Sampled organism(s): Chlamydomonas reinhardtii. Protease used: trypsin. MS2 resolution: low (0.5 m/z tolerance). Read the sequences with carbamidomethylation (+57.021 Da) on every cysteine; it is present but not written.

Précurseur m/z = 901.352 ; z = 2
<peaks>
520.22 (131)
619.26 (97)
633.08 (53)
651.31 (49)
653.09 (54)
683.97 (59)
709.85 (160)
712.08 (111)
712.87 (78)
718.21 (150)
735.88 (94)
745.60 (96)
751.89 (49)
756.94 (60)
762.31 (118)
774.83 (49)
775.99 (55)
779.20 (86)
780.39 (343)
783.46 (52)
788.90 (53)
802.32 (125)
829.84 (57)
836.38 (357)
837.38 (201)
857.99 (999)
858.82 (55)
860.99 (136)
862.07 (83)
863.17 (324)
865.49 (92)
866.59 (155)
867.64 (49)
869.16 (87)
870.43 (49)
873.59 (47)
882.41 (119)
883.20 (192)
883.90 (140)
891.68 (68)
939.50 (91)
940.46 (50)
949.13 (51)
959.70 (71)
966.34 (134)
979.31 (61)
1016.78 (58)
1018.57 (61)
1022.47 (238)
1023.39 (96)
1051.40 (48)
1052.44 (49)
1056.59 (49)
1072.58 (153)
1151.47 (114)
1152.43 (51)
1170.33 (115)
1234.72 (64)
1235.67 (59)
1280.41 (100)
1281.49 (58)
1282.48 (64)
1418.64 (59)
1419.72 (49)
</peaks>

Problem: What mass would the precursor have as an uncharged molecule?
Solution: 1800.689 Da = 2 × (m/z − 1.00728).

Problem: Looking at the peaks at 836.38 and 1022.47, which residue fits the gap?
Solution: For a gap of 186.09, the match is tryptophan (W), with residue mass 186.08.

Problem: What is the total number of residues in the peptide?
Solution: The peptide is 15 residues long.

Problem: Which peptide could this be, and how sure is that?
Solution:
1. YDGGEEEWGCVTEDR 0.99

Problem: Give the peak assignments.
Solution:
520.22,y(4)
619.26,y(5)
651.31,b(6)
779.20,y(6)
780.39,b(7)
836.38,y(7)
837.38,y(7) 13C
966.34,b(8)
1022.47,y(8)
1023.39,b(9)
1151.47,y(9)
1152.43,y(9) 13C
1280.41,y(10)
1281.49,y(10) 13C
1282.48,b(11)

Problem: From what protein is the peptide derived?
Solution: Uncharacterized protein (CHLRE_03g162150v5, A0A2K3DWH3), residues 428 to 442.

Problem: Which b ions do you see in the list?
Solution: b6, b7, b8, b9 and b11.

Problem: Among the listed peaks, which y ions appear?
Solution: y4, y5, y6, y7, y8, y9 and y10.

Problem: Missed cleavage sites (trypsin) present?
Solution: It has none.